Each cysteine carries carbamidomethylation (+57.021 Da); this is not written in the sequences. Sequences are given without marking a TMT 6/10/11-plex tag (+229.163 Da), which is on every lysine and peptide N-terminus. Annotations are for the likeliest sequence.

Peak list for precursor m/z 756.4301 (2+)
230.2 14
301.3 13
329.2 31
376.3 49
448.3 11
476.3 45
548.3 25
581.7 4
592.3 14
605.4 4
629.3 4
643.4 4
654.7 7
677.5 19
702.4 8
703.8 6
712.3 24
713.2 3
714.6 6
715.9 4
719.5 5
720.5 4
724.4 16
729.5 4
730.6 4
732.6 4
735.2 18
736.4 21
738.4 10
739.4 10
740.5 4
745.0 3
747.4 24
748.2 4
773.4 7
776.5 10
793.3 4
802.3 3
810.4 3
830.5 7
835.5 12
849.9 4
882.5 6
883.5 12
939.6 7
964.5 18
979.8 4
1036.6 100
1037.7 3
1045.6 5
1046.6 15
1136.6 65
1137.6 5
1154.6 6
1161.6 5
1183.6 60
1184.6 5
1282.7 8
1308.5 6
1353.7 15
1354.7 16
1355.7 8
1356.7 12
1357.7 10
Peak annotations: 376.3: y(1), 548.3: y(3), 677.5: y(4), 776.5: y(5), 939.6: y(6), 1036.6: y(7), 1183.6: y(8), 592.3: y(8)(2+), 329.2: b(1), 476.3: b(2), 736.4: b(4), 835.5: b(5), 964.5: b(6), 1136.6: b(8), 301.3: a(1), 448.3: a(2), 747.4: parent-H2O(2+), 1037.7: y(7) M+1, 1137.6: b(8) M+1, 1184.6: y(8) M+1
Best match: VFPYVEGDK
Estimated confidence: confident, 99%
Mods: only the fixed ones
Chemical formula: C66[13C]8H112N12[15N]2O19
Monoisotopic mass: 1510.8437 Da
Mass error: +1.3 ppm
Share of listed intensity explained: 62%
Backbone bonds with an ion: 7 of 8
Stretches of unproven order: G7-D8

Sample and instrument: The biological source of the sample is Homo sapiens. Recorded for this sample: run type: fraction series; strain: Jurkat; material: cells; health: T-cell acute lymphoblastic leukemia cell line; time: 4 hours; tmt channels: vehicle (DMSO) x3, ALV1 1 µM, ALV2 1 µM; fraction: 3. Proteolysis: trypsin. Run on Orbitrap Fusion Lumos, fragmented with CID. MS2 resolution: low (0.5 m/z tolerance).